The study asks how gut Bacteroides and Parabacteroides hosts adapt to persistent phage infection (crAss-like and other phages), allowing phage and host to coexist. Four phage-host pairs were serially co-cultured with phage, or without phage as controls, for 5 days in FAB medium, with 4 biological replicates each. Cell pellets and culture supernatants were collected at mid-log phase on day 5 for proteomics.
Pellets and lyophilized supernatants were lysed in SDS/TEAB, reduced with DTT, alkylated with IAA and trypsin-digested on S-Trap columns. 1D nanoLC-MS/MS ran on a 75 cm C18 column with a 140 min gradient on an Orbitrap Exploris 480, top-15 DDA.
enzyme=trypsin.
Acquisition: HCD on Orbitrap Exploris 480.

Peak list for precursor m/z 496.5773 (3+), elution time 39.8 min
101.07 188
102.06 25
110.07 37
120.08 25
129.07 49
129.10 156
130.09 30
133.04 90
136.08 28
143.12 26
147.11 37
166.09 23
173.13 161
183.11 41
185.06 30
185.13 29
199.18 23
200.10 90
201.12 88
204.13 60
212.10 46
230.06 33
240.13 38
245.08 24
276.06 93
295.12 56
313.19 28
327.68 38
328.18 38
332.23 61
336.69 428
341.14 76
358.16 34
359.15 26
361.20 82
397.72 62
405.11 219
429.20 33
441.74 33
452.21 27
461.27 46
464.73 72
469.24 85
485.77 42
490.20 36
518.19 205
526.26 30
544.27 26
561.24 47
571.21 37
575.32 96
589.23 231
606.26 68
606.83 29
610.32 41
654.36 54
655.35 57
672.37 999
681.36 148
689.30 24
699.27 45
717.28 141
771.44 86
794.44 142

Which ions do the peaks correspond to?
* 101.07 = immonium Q
* 102.06 = immonium E
* 129.10 = y1-H2O
* 130.09 = y1-NH3
* 133.04 = a1
* 147.11 = y1
* 185.13 = int. LA
* 200.10 = int. AQ
* 204.13 = y2
* 212.10 = int. PN
* 245.08 = int. DE
* 276.06 = b2
* 313.19 = int. LAQ
* 327.68 = y6-H2O 2+
* 328.18 = y6-NH3 2+
* 332.23 = y3
* 336.69 = y6 2+
* 341.14 = int. PNE
* 405.11 = b3
* 429.20 = int. DELA
* 441.74 = y8-NH3 2+
* 461.27 = y4
* 469.24 = int. PNEK
* 485.77 = y9 2+
* 490.20 = a4
* 518.19 = b4
* 526.26 = int. PNEKG
* 561.24 = a5
* 575.32 = y5
* 589.23 = b5
* 606.83 = y11 2+
* 654.36 = y6-H2O
* 672.37 = y6
* 699.27 = b6-H2O
* 771.44 = y7

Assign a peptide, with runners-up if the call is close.
* C[Carbamidomethyl]DELAQVPNEKGK (confidence 0.99)

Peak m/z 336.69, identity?
Identity of m/z 336.69: y6 2+ - the last 6 residues (PNEKGK), charge 2+.

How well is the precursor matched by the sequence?
Expected m/z 496.5768; deviation +1.0 ppm.

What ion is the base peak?
m/z 672.37 is due to y6, that is, the last 6 residues (PNEKGK), charge 1+.

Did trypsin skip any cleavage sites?
1 altogether: after K11.